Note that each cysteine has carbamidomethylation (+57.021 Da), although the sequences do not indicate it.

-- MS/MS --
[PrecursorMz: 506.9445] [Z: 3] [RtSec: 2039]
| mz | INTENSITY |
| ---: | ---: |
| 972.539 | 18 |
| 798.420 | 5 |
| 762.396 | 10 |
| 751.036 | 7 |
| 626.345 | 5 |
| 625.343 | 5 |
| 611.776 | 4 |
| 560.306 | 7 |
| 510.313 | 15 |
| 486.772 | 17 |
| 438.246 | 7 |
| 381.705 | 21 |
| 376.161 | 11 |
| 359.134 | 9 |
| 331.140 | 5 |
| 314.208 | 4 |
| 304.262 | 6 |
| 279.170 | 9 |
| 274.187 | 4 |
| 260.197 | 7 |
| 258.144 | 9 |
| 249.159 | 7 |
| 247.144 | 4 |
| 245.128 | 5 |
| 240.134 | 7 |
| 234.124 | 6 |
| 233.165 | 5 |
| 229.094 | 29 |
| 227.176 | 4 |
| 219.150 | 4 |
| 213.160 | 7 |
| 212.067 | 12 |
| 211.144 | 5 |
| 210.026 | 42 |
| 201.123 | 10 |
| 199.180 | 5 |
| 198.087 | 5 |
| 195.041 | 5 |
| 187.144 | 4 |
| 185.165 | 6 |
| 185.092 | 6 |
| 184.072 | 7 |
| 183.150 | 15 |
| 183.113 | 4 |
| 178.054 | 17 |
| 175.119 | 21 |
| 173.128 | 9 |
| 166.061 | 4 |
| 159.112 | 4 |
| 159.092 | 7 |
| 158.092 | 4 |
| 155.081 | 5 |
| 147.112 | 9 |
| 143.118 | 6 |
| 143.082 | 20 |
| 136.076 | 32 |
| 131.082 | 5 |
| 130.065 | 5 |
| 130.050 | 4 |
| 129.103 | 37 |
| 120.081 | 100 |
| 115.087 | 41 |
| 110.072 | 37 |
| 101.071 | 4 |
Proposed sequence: AASGIFPLHDVHVR (99%)
Mods: none
Chemical formula: C69H107N21O18
Monoisotopic mass: 1517.8103 Da
Bond coverage: 9 of 13
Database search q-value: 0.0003
Observed mass: 1517.812 Da
Order not fixed by the main ion series: S3-I5, V11-H12
Marked peaks:
m/z 110.072: immonium H
m/z 115.087: a2
m/z 120.081: immonium F
m/z 143.082: b2
m/z 158.092: y1-NH3
m/z 175.119: y1
m/z 183.150: PL-CO internal
m/z 211.144: PL internal
m/z 240.134: SGI-H2O internal
m/z 245.128: FP internal
m/z 258.144: SGI internal
m/z 274.187: y2
m/z 381.705: y6^2
m/z 438.246: y7^2
m/z 486.772: y8^2
m/z 510.313: y4
m/z 560.306: y9^2
m/z 625.343: y5
m/z 762.396: y6
m/z 972.539: y8

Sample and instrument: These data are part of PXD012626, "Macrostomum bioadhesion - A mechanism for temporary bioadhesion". The sample material stems from Macrostomum lignano. Conditions of this sample: strain: DV1. Digestion enzyme: trypsin. The mass spectrometer used was Q Exactive, with HCD as the fragmentation method.